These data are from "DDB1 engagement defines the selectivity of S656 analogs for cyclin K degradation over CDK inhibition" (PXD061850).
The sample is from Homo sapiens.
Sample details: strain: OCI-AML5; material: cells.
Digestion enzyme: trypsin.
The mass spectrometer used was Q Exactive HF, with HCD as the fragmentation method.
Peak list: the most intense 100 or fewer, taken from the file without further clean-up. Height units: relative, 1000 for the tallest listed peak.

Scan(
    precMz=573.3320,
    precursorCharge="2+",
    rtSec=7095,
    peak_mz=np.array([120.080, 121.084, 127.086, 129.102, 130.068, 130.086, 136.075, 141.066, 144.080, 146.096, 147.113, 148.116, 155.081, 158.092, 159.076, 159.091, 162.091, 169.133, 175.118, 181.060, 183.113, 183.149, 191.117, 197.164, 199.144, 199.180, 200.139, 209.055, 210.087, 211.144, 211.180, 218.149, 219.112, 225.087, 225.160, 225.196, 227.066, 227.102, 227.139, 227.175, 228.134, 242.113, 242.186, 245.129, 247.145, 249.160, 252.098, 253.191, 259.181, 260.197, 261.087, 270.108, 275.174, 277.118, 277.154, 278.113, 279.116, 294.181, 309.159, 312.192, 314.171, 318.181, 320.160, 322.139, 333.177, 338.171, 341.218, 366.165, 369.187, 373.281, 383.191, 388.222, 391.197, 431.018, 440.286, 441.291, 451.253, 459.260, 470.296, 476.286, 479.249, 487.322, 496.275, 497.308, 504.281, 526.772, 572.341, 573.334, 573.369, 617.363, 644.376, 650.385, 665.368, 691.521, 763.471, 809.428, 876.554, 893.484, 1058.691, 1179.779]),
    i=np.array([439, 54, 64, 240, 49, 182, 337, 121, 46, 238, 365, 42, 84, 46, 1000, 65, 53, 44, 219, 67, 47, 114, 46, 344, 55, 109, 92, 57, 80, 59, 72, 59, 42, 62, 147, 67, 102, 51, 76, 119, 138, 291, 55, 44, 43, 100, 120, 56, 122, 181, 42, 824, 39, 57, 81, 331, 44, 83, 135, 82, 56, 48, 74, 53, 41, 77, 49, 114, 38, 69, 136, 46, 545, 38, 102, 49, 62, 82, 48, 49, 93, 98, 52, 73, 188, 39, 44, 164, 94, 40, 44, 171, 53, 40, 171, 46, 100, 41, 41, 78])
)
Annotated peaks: 129.102 y1-18, 130.086 y1-17, 136.075 immonium Y, 147.113 y1, 148.116 y1 13C, 242.113 a2, 242.186 y2-18, 252.098 b2-18, 260.197 y2, 270.108 b2, 341.218 int NLL, 366.165 b3-17, 373.281 y3, 383.191 b3, 391.197 int IYN, 470.296 y4-17, 479.249 b4-17, 487.322 y4, 496.275 b4, 504.281 int LIYN, 573.334 prec^2, 650.385 y5, 763.471 y6, 876.554 y7
Sequences that fit:
1) [+26.0157]-DQLIYNLLK: 85%
Share of listed intensity explained: 39%
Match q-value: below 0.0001
Taxon: Homo sapiens
Residues whose order the peaks leave open: D1-Q2